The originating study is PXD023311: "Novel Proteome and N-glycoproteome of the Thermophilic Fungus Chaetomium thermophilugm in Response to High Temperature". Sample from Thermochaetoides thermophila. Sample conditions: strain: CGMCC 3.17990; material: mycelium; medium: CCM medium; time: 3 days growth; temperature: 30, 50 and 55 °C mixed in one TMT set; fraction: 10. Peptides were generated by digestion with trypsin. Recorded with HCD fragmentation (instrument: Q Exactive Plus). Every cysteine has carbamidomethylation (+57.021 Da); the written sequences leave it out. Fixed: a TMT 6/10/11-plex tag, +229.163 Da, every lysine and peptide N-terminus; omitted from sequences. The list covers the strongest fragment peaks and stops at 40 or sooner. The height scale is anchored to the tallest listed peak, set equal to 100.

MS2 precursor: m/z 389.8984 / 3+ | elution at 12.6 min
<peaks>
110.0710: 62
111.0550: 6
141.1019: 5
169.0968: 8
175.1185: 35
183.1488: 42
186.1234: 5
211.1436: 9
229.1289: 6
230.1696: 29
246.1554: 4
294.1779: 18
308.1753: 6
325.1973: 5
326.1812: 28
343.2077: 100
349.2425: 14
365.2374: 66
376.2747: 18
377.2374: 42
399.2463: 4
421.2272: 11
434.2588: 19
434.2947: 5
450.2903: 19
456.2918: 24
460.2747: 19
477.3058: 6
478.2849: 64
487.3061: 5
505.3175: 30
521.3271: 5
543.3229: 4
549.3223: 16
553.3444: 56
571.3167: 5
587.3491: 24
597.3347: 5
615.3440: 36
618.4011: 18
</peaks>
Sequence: FTHPLPAR
Probability: 0.99
Alternatives: none
Modifications: only the fixed ones
Error: -2.5 ppm
Explained intensity: 73%
Cleavages seen: 7 of 7
Species: Chaetomium thermophilum
Neutral mass: 1166.673 Da
Order not shown by the fragments: none
Fragment annotation:
y1 175.12
y2 246.16
y3 343.21
y4 456.29
y5 553.34
b1 377.24
b2 478.28
b3 615.34
b3++ 308.18
y2-NH3 229.13
y3-H2O 325.20
y3-NH3 326.18
b2-H2O 460.27
b3-H2O 597.33
a1 349.24
a2 450.29
a3 587.35
internal PA-CO 141.10
internal PA 169.10
internal PL-CO 183.15
internal PL 211.14
immonium H 110.07
tag ion 230.17